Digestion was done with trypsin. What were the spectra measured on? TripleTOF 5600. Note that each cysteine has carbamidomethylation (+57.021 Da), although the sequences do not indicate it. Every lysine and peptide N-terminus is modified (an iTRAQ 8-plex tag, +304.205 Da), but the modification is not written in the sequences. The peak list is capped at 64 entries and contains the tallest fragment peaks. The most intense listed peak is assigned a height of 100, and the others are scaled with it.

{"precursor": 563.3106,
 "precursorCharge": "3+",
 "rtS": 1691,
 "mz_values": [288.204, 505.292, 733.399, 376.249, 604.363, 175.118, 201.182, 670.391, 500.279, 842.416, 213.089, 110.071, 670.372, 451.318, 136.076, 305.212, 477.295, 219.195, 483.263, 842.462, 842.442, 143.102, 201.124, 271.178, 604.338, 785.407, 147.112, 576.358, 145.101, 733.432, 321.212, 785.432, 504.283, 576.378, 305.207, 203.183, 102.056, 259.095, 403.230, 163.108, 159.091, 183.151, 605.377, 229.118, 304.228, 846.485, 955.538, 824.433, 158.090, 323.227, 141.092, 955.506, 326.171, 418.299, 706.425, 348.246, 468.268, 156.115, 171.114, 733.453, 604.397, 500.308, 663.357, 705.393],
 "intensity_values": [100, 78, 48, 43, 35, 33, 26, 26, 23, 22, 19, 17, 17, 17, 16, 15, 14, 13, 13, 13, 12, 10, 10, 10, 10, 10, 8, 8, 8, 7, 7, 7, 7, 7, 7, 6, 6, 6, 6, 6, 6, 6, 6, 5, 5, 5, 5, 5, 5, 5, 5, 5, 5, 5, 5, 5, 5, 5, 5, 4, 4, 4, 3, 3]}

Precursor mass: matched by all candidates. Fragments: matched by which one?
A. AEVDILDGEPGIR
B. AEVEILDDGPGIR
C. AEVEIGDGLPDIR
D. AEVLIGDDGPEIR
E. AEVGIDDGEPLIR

The answer is C, AEVEIGDGLPDIR. b and y ions matched in the spectrum: 5 for A, 9 for B, 13 for C, 5 for D and 5 for E.

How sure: near certain, 99%
What each peak is: {"102.06": "imm E", "158.09": "y1-NH3", "171.11": "internal-IG", "175.12": "y1", "201.12": "internal-EV-CO", "213.09": "internal-PD", "229.12": "internal-EV", "271.18": "y2-NH3", "288.20": "y2", "305.21": "tag ion", "326.17": "internal-LPD", "376.25": "b1", "403.23": "y3", "477.30": "a2", "483.26": "y4-NH3", "500.28": "y4", "505.29": "b2", "576.36": "a3", "604.36": "b3", "670.39": "y6", "733.40": "b4", "785.41": "y7", "824.43": "y8-H2O", "842.44": "y8", "846.49": "b5", "955.51": "y9"}